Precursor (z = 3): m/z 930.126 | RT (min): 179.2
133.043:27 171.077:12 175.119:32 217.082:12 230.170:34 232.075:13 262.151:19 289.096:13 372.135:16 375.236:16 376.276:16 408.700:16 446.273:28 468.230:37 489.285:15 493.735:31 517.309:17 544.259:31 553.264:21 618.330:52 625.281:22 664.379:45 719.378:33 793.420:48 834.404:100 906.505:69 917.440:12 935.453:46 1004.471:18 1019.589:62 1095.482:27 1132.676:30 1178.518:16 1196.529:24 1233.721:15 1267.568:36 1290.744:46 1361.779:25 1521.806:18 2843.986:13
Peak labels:
y1: 175.119
y2: 262.151
y3: 375.236
y4: 446.273
y5: 517.309
y6: 664.379
y7: 793.420
y8: 906.505
y9: 1019.589
y10: 1132.676
y11: 1233.721
y12: 1290.744
y13: 1361.779
y14: 1521.806
b3: 489.285
b4: 618.330
b5: 719.378
b6: 834.404
b7: 935.453
b8: 1095.482
b9: 1196.529
b10: 1267.568
b7-H2O: 917.440
b9-H2O: 1178.518
internal TD: 217.082
internal AC(+57.02): 232.075
internal C(+57.02)AG: 289.096
immonium C(cam): 133.043
intact tag: 230.170
Match: (+229.16)-TGTETDTC(+57.02)TAC(+57.02)AGTLILEFAALSR
Est. probability: 99%
Could also be: none in contention
Calculated mass: 2787.3622 Da
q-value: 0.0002
Species: Homo sapiens

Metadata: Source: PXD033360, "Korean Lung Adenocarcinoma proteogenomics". Taxonomy: Homo sapiens. The proteins underwent trypsin digestion. Instrument used: Q Exactive. Fragmentation used: HCD.